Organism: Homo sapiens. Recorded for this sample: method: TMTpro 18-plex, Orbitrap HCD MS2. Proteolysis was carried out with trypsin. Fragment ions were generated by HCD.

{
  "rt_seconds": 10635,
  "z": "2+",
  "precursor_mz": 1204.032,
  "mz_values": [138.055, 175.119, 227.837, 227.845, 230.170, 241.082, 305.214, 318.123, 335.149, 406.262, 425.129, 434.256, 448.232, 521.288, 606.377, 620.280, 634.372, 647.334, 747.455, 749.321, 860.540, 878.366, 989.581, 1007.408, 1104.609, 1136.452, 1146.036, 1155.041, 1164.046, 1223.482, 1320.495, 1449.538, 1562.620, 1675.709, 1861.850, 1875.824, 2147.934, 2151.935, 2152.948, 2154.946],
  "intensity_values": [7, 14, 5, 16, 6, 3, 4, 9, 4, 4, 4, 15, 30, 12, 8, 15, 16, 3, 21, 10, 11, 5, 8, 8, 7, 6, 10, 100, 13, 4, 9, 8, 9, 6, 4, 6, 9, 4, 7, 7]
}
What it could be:
1) (tmtpro)-ESLLLEDS(ph)EEEEGDLC(cam)R (prob. 99%)
Modifications: a TMTpro tag on the N-terminus, phosphorylation on S8 and carbamidomethylation on C16; Chemical formula: C89[13C]7H157N22[15N]2O43PS; Calculated monoisotopic mass: 2406.0470 Da; Share of listed intensity explained: 77%; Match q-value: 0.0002; Protein: E3 ubiquitin-protein ligase MARCHF7 (MARCHF7, Q9H992); Protein's organism: Homo sapiens
Annotated peaks: 175.119 is y1; 305.214 is intact tag; 318.123 is y2-NH3; 335.149 is y2; 406.262 is a1; 434.256 is b1; 448.232 is y3; 521.288 is b2; 606.377 is a3; 620.280 is y5; 634.372 is b3; 747.455 is b4; 749.321 is y6; 860.540 is b5; 878.366 is y7; 989.581 is b6; 1007.408 is y8; 1104.609 is b7; 1136.452 is y9; 1155.041 is p-H3PO4 2+; 1320.495 is y11-H3PO4; 1449.538 is y12-H3PO4; 1562.620 is y13-H3PO4; 1675.709 is y14-H3PO4; 1861.850 is b14-H3PO4; 1875.824 is y16-H3PO4